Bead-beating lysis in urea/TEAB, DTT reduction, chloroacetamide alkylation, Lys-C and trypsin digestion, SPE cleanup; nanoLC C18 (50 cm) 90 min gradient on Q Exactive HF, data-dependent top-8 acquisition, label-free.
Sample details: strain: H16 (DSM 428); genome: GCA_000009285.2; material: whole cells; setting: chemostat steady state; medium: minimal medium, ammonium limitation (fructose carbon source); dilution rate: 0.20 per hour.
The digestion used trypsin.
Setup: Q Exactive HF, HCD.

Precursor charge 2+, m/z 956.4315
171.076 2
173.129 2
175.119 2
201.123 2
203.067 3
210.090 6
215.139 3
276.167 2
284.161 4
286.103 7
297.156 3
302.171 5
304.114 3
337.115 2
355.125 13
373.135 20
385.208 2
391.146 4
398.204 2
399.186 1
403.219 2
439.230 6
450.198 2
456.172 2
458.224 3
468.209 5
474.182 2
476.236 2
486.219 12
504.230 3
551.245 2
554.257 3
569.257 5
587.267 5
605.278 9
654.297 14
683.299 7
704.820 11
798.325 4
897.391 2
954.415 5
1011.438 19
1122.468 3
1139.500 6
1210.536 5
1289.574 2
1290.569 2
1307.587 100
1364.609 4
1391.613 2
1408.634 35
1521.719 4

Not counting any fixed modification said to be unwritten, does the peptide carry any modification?
No reportable modification.

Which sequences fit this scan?
DSTSITPAQGGVDEDYTR
Certainty: confident

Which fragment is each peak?
mz,ion
173.129,internal SI-CO
175.119,y1
201.123,internal SI
203.067,b2
215.139,internal IT
276.167,y2
284.161,internal TSI-H2O
286.103,b3-H2O
297.156,internal PAQ
302.171,internal TSI
304.114,b3
373.135,b4-H2O
391.146,b4
398.204,internal TPAQ
403.219,internal TSIT
439.230,y3
476.236,a5
486.219,b5-H2O
504.230,b5
554.257,y4
587.267,b6-H2O
605.278,b6
654.297,y12^2
683.299,y5
704.820,y13^2
798.325,y6
897.391,y7
954.415,y8
1011.438,y9
1122.468,y10-NH3
1139.500,y10
1210.536,y11
1289.574,y12-H2O
1290.569,y12-NH3
1307.587,y12
1391.613,y13-NH3
1408.634,y13
1521.719,y14

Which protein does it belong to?
Glutamyl-tRNA(Gln) amidotransferase subunit A (gatA, Q0KFF8), residues 238 to 255.